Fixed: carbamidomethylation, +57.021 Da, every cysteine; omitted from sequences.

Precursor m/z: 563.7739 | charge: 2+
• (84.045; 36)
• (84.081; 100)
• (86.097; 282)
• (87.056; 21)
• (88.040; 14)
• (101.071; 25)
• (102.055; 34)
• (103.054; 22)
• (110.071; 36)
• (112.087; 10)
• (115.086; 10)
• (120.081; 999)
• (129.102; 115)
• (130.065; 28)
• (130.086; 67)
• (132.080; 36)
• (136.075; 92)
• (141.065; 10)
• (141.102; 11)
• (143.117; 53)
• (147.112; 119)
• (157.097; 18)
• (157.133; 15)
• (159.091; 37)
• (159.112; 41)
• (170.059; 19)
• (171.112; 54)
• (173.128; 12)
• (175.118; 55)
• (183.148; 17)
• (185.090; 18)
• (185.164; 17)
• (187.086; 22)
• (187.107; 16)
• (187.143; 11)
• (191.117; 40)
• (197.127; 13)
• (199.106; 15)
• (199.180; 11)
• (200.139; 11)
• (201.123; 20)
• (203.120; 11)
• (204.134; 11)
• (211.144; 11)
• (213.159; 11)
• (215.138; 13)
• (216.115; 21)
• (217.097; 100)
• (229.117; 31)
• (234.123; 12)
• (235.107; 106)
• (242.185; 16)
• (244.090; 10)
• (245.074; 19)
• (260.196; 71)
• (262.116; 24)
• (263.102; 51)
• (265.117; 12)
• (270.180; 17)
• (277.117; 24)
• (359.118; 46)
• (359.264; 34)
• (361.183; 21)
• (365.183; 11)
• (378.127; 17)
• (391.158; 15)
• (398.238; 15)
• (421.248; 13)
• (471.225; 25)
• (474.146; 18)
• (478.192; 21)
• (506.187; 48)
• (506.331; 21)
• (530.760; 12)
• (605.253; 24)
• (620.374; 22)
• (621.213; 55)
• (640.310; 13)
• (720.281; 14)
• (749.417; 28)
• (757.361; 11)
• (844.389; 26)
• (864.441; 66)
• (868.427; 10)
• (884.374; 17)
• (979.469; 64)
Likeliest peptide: FDDENFVIK [confident, 99%]
Modifications: none | Elemental formula: C52H75N11O17 | Calculated monoisotopic mass: 1125.5342 Da | Residues whose order the peaks leave open: none
Fragment matches: 120.081: F immonium; 86.097: L/I immonium; 147.112: y1; 129.102: y1-H2O; 235.107: a2; 84.081: K-NH3 immonium; 260.196: y2; 130.086: y1-NH3; 864.441: y7; 979.469: y8; 621.213: b5; 263.102: b2; 506.187: DENF internal; 359.118: DEN internal; 84.045: E-H2O immonium; 359.264: y3; 102.055: E immonium; 749.417: y6; 262.116: NF internal; 620.374: y5; 361.183: NFV internal; 87.056: N immonium; 506.331: y4; 245.074: DE internal; 474.146: DDEN internal; 378.127: b3; 185.164: VI-CO internal; 242.185: y2-H2O; 391.158: ENF internal; 88.040: D immonium; 234.123: NF-CO internal; 213.159: VI internal; 244.090: EN internal

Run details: Organism: Phaeodactylum tricornutum. The study follows the in vivo localisation of fluorescently tagged iron starvation induced proteins in the diatom Phaeodactylum tricornutum under different iron sources and iron status. A global proteomic analysis compared iron-deficient cells with iron-deficient cells exposed to the siderophore-analogue gallium-desferrichrome (Ga(III)-DFCH) to identify cellular responses to siderophores. The digestion used trypsin. Data acquired on Q Exactive Plus.